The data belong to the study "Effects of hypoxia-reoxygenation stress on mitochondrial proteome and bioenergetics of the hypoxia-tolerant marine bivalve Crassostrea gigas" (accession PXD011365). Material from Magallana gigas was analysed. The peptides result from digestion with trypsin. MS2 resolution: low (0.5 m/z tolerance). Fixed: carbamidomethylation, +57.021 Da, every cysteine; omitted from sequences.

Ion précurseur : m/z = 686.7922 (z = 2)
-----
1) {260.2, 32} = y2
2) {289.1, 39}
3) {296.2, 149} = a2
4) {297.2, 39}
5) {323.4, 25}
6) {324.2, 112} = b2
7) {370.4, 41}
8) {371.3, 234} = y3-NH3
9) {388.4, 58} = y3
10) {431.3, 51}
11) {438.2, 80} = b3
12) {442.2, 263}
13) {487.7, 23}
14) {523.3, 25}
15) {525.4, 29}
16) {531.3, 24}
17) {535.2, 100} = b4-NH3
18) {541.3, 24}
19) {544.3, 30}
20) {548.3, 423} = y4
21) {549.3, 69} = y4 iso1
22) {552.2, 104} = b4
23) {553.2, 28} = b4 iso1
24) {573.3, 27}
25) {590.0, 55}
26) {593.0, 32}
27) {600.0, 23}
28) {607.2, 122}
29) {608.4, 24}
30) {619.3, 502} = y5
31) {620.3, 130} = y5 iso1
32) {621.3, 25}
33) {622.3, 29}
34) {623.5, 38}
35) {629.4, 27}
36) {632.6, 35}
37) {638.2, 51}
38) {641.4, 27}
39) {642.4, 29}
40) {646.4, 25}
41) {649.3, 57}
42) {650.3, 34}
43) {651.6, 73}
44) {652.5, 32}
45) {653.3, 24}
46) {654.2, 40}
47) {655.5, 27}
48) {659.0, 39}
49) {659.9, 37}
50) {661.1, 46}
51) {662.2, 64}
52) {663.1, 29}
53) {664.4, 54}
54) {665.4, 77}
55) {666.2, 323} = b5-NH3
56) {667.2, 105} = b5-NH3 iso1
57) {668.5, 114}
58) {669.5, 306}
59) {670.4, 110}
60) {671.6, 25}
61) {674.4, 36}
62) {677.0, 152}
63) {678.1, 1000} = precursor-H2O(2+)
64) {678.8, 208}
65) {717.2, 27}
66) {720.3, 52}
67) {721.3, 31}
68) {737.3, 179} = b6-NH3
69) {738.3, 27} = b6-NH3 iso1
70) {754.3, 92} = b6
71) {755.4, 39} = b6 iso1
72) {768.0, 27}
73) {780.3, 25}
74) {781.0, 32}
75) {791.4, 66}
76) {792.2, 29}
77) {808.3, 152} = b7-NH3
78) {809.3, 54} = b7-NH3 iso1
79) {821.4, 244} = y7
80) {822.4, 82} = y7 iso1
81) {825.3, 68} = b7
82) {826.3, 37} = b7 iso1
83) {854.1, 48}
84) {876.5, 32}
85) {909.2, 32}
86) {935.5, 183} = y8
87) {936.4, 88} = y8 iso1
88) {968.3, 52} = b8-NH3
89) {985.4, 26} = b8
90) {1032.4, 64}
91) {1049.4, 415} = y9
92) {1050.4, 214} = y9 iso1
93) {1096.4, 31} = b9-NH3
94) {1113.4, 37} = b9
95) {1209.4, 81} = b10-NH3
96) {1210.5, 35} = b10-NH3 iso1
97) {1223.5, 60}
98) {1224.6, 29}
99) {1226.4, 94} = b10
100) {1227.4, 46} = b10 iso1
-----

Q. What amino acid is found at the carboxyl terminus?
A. K (lysine).

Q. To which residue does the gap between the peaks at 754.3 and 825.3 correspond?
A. A gap of 71.0 fits alanine (A), residue mass 71.0.

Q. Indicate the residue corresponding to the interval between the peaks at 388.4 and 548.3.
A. Subtraction gives 159.9, which matches the residue mass of cysteine (C) with carbamidomethylation (160.0).

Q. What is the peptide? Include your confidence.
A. CYNNMAACQLK - secure, 99%

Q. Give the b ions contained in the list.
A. b2, b3, b4, b6, b7, b8, b9 and b10.